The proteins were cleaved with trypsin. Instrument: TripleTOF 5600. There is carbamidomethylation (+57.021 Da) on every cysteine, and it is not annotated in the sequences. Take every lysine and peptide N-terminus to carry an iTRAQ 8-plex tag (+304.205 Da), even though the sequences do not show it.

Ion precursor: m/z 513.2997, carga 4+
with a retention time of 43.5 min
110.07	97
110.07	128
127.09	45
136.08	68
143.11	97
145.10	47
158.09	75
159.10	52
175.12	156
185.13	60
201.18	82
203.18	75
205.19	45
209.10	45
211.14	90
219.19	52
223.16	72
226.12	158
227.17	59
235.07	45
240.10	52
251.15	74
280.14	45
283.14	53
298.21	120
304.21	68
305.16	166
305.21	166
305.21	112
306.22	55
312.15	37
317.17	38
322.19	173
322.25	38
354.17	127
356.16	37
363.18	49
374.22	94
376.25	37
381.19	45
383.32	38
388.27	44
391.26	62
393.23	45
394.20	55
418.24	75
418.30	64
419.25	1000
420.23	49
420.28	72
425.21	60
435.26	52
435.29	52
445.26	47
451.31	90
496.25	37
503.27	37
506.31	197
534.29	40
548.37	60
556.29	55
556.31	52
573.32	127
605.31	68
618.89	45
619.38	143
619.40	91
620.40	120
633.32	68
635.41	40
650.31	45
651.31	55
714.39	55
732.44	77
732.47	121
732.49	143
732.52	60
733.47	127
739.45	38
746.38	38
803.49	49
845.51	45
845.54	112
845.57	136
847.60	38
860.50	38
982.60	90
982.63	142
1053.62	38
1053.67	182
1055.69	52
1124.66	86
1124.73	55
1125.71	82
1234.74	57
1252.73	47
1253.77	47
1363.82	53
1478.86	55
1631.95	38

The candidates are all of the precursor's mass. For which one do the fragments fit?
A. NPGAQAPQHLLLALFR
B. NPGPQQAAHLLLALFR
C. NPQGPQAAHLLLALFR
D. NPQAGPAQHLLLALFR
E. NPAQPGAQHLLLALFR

B: NPGPQQAAHLLLALFR.

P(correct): 0.99
Ions assigned: 175.12 (y1); 322.19 (y2); 506.31 (y4); 619.40 (y5); 732.47 (y6); 845.57 (y7); 982.63 (y8); 1053.67 (y9); 1252.73 (y11); 739.45 (y13++); 1631.95 (y15); 419.25 (b1); 573.32 (b3); 158.09 (y1-NH3); 305.16 (y2-NH3); 418.24 (y3-NH3); 1363.82 (y12-NH3); 556.31 (b3-NH3); 391.26 (a1); 280.14 (int(AAH)); 283.14 (int(GPQ)); 298.21 (int(LLA)); 393.23 (int(AAHL)); 633.32 (int(PQQAAH)); 110.07 (imm H)